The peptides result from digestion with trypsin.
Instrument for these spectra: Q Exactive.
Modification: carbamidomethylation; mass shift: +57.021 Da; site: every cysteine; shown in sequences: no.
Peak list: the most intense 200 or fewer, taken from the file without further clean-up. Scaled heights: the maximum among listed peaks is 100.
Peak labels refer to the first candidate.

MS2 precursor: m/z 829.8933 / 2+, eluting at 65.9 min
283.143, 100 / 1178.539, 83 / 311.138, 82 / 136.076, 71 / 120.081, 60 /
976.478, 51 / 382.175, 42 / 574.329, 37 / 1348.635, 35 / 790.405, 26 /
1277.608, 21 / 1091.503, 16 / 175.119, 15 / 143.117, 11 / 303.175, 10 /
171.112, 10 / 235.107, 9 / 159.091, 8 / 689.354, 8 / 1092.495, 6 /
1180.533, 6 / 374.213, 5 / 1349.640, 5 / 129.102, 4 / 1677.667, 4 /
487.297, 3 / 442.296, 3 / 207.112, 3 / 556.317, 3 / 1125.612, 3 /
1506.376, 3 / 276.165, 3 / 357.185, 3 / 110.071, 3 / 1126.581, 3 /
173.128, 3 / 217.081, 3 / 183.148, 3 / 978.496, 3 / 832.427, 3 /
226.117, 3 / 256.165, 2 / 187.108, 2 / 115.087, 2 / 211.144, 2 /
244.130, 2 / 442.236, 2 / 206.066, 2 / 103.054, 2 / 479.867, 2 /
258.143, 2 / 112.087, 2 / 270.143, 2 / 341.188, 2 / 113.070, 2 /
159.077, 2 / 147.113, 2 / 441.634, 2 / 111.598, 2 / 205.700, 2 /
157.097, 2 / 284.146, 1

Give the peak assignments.
175.119  y1
303.175  y3
374.213  y4
487.297  y5
574.329  y6
689.354  y7
790.405  y8
976.478  y9
1091.503  y10
1178.539  y11
1277.608  y12
1348.635  y13
311.138  b2
382.175  b3
357.185  y4-NH3
556.317  y6-H2O
283.143  a2
143.117  internal-AV-CO
171.112  internal-AV
187.108  internal-VS
207.112  internal-YA-CO
217.081  internal-TD
235.107  internal-YA
258.143  internal-AVS
112.087  imm(R-NH3)
120.081  imm(F)
136.076  imm(Y)
159.091  imm(W)
284.146  a2 13C
1349.640  y13 13C

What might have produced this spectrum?
1) FYAVSDWTDSIAGAR - 0.99

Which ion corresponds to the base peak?
m/z 283.143 = a2; the first 2 residues (FY), charge 1+, minus CO.

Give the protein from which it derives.
DUF4015 domain-containing protein (HMPREF9195_00373, A0AA87NNQ7, Treponema medium), residues 236 to 250.

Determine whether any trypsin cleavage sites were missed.
None.

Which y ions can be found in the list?
y1, y3, y4, y5, y6, y7, y8, y9, y10, y11, y12 and y13.